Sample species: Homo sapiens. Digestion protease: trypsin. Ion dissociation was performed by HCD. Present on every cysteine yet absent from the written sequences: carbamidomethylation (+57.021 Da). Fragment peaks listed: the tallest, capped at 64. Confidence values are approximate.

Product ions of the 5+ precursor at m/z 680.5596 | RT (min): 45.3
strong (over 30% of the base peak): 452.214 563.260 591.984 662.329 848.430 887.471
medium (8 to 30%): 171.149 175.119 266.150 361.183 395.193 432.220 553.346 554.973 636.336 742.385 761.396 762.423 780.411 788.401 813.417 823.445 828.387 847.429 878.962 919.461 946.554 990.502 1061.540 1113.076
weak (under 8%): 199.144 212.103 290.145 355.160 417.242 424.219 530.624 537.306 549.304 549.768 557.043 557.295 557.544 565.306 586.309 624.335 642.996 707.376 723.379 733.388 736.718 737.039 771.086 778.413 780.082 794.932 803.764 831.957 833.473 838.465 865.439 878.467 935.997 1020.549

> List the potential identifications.
VVGGRGHVAIKAGQEEGQPPAEGLAAASVVMAADR, high, 99%

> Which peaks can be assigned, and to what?
a2 at 171.149, y1 at 175.119, b2 at 199.144, internal-PPA at 266.150, y2 at 290.145, internal-PAEG at 355.160, y3 at 361.183, internal-PPAE at 395.193, b9²⁺ at 417.242, y4 at 432.220, internal-PPAEG at 452.214, y5 at 563.260, b18³⁺ at 591.984, b19³⁺ at 624.335, y6 at 662.329, b22³⁺ at 723.379, b23³⁺ at 742.385, y7 at 761.396, b24³⁺ at 780.082, b24³⁺ 13C at 780.411, b16²⁺ at 794.932, b25³⁺ at 803.764, y17²⁺ at 813.417, b17²⁺ at 823.445, b9 at 833.473, y8 at 848.430, b18-H2O²⁺ at 878.467, b18-NH3²⁺ at 878.962, b18²⁺ at 887.471, y9 at 919.461, b19²⁺ at 935.997, b10 at 946.554, y10 at 990.502, y11 at 1061.540, b23²⁺ at 1113.076